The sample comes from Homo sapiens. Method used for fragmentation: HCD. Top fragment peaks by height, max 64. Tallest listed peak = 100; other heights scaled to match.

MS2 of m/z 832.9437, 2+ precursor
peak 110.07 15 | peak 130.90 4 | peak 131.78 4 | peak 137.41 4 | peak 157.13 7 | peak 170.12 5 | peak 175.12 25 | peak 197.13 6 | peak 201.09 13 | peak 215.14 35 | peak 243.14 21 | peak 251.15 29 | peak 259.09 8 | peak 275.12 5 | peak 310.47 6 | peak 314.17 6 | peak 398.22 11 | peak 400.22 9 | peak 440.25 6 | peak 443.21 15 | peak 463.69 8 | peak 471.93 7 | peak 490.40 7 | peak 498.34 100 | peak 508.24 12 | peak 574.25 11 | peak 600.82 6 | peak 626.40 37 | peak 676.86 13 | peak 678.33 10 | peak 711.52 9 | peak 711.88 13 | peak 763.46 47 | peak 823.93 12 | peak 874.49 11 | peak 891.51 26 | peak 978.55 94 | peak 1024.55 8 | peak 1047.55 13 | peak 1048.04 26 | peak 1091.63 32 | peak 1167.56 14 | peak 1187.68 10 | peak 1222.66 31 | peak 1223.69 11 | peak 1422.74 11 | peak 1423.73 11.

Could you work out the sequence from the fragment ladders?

A precursor at m/z 832.9437 with charge 2+ means a neutral mass of 1663.873 Da.

Reading from the C-terminal end, the y series starts at water plus a proton (19.018):
y1 175.12: +156.10 = R
y? 498.34: +323.22 = a gap, not read here
y? 626.40: +128.06 = Q
y? 763.46: +137.06 = H
y? 891.51: +128.05 = Q
y? 978.55: +87.04 = S
y? 1091.63: +113.08 = L/I
y? 1222.66: +131.03 = M
y? 1422.74: +200.08 = possibly A + E (order not shown)
Between the last y ion and the whole peptide (MH+): 242.14 = possibly E + L/I, or K + N (order not shown)

b ladder, read from the N-terminal end, beginning with a proton (1.007):
b2 243.14: +242.13 = possibly E + L/I, or K + N (order not shown)
b3 314.17: +71.03 = A
b4 443.21: +129.04 = E
b5 574.25: +131.04 = M

The steps fix [gap 242.13]AEMLSQHQ[gap 323.22]R, where a mass stands for residues that they leave open. Any L could be I.

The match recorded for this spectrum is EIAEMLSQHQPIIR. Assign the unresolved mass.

Gap 242.13 -> EI (242.127)
Gap 323.22 -> PII (323.221)
Total: 1663.872 Da calculated, 1663.873 Da from the precursor.

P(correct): 0.99
Peak labels: 110.07 is Imm-H; 175.12 is y1; 201.09 is AE internal; 215.14 is a2; 243.14 is b2; 314.17 is b3; 443.21 is b4; 498.34 is y4; 574.25 is b5; 626.40 is y5; 711.88 is y12++; 763.46 is y6; 823.93 is precursor-H2O++; 874.49 is y7-NH3; 891.51 is y7; 978.55 is y8; 1091.63 is y9; 1167.56 is b10; 1222.66 is y10; 1422.74 is y12; 1423.73 is y12 iso1